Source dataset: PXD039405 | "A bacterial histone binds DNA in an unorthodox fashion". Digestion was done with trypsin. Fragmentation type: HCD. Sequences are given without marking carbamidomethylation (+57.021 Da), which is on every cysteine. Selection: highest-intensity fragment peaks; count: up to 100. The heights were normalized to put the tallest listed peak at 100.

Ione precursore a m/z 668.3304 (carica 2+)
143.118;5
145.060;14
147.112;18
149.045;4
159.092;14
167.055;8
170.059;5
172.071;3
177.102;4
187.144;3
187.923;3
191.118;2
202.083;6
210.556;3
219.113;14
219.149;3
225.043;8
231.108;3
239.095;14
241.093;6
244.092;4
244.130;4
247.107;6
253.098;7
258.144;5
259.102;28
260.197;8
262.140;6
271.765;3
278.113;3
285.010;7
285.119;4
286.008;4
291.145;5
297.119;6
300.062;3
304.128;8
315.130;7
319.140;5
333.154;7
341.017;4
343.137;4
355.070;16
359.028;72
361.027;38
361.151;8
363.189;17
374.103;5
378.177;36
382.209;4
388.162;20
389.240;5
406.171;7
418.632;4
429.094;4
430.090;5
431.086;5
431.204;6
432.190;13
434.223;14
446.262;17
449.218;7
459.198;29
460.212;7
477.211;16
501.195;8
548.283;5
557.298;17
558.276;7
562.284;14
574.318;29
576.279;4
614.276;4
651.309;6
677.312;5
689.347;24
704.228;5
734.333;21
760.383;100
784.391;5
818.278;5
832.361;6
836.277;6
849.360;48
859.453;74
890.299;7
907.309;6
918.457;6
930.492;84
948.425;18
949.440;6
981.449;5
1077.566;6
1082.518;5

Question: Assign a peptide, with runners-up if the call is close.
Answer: SGGGFAVADQGEIK
Match confidence: firm, 99%
Other possibilities: nothing close

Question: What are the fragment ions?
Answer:
m/z 145.060: b2
m/z 147.112: y1
m/z 172.071: int(GGG)
m/z 191.118: int(FA-CO)
m/z 202.083: b3
m/z 219.113: int(FA)
m/z 231.108: a4
m/z 241.093: b4-H2O
m/z 244.092: int(DQ)
m/z 259.102: b4
m/z 260.197: y2
m/z 315.130: int(ADQ)
m/z 319.140: int(GGGF)
m/z 333.154: int(GGFA)
m/z 378.177: a5
m/z 388.162: b5-H2O
m/z 389.240: y3
m/z 406.171: b5
m/z 446.262: y4
m/z 449.218: a6
m/z 459.198: b6-H2O
m/z 477.211: b6
m/z 548.283: a7
m/z 557.298: y5-NH3
m/z 558.276: b7-H2O
m/z 574.318: y5
m/z 576.279: b7
m/z 689.347: y6
m/z 760.383: y7
m/z 859.453: y8
m/z 930.492: y9
m/z 1077.566: y10

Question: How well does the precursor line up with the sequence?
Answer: The mass error is -0.3 ppm, as the calculated m/z is 668.3306.

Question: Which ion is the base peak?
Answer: You are looking at y7 at m/z 760.383, which corresponds to the last 7 residues (ADQGEIK), charge 1+.

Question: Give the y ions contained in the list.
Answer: y1, y2, y3, y4, y5, y6, y7, y8, y9 and y10.